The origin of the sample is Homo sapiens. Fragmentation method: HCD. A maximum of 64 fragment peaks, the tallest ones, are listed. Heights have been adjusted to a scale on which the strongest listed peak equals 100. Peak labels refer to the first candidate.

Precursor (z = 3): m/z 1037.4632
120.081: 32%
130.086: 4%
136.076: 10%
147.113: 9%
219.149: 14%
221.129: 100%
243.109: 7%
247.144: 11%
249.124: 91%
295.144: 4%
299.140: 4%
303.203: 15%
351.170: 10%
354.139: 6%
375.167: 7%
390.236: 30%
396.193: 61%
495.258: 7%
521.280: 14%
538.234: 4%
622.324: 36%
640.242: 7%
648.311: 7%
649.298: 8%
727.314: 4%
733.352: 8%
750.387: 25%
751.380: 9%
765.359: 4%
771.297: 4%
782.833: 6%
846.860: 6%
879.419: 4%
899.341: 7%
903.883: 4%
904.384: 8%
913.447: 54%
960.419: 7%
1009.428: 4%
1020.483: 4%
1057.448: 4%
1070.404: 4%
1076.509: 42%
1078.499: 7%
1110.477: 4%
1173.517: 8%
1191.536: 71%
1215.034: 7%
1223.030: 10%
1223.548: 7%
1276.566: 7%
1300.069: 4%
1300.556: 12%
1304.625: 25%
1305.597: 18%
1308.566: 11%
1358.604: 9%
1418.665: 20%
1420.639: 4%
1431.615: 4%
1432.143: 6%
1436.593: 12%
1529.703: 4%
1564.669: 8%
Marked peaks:
m/z 147.113: y1 +K
m/z 303.203: y3 +GV
m/z 390.236: y4 +S
m/z 521.280: y5 +M
m/z 622.324: y6 +T
m/z 750.387: y7 +Q
m/z 913.447: y8 +Y
m/z 1076.509: y9 +Y
m/z 1191.536: y10 +D
m/z 1304.625: y11 +L
m/z 1418.665: y12 +N
m/z 1223.030: y20++
m/z 1308.566: y22++ +GN
m/z 249.124: b2 +TF
m/z 396.193: b3 +F
m/z 495.258: b4 +V
m/z 1436.593: b12
m/z 1564.669: b13 +Q
m/z 782.833: b13++
m/z 846.860: b14++ +Q
m/z 903.883: b15++ +N
m/z 960.419: b16++ +L
m/z 130.086: y1-NH3
m/z 733.352: y7-NH3
m/z 1173.517: y10-H2O
m/z 1529.703: y13-NH3
m/z 765.359: y13-NH3++
m/z 1276.566: y22-CH4SO++
m/z 648.311: b6-H2O
m/z 649.298: b6-NH3
m/z 1009.428: b17-NH3++
m/z 221.129: a2
m/z 219.149: internal FV-CO
m/z 243.109: internal QN
m/z 247.144: internal FV
m/z 295.144: internal FF
m/z 640.242: internal PEHM[Oxidation]E
m/z 120.081: immonium F
m/z 136.076: immonium Y
Proposed peptide: TFFVGNPEHM[Oxidation]EMQQNLDYYQTMSGVK
Probability: 0.60
Not ruled out: TFFVGNPEHMEM[Oxidation]QQNLDYYQTMSGVK - 0.40
Organism: Homo sapiens
Neutral mass: 3109.368 Da